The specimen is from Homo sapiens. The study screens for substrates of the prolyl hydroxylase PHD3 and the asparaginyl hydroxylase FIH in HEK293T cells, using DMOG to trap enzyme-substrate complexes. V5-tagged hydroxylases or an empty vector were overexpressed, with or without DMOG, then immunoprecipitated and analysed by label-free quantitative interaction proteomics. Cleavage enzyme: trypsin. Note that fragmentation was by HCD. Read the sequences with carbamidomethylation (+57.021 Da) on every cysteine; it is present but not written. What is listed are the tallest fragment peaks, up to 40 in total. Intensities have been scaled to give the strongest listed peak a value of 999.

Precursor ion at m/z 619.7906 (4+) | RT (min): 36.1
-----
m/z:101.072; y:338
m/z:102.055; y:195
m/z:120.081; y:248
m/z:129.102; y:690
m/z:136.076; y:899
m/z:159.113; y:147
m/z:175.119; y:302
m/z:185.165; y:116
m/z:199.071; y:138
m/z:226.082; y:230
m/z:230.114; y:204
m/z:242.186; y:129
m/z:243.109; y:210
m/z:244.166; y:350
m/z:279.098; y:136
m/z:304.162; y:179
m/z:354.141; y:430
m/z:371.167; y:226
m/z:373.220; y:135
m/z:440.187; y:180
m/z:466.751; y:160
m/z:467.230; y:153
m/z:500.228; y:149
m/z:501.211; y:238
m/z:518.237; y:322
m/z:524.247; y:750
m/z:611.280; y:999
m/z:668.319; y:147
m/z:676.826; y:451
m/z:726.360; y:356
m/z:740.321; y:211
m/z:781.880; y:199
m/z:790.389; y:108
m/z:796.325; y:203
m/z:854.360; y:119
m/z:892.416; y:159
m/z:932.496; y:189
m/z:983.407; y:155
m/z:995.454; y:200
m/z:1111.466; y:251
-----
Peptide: QNQFYDTQVIKQENESGYER
Probability correct: 99%
Modifications: none | Precursor error: +1.2 ppm | Intensity explained: 78% | Cleavages seen: 16 of 19 | Source protein: Heterogeneous nuclear ribonucleoprotein U-like protein 1 (HNRNPUL1, Q9BUJ2) | Protein positions: 107-126 | Observed mass: 2475.133 Da
Interpreted peaks: 611.28 = y5, 136.08 = imm Y, 524.25 = y4, 676.83 = y11++, 354.14 = b3-NH3, 726.36 = y12++, 101.07 = a1, 518.24 = b4, 175.12 = y1, 1111.47 = y9, 120.08 = imm F, 501.21 = b4-NH3, 226.08 = b2-NH3, 371.17 = b3, 740.32 = y6, 243.11 = b2, 230.11 = TQ internal, 796.33 = b6, 781.88 = y13-NH3++, 102.06 = imm E, 304.16 = y2, 983.41 = y8, 467.23 = y3, 500.23 = b4-H2O, 668.32 = y11-NH3++, 279.10 = YD internal, 242.19 = IK internal, 854.36 = y7, 790.39 = y13++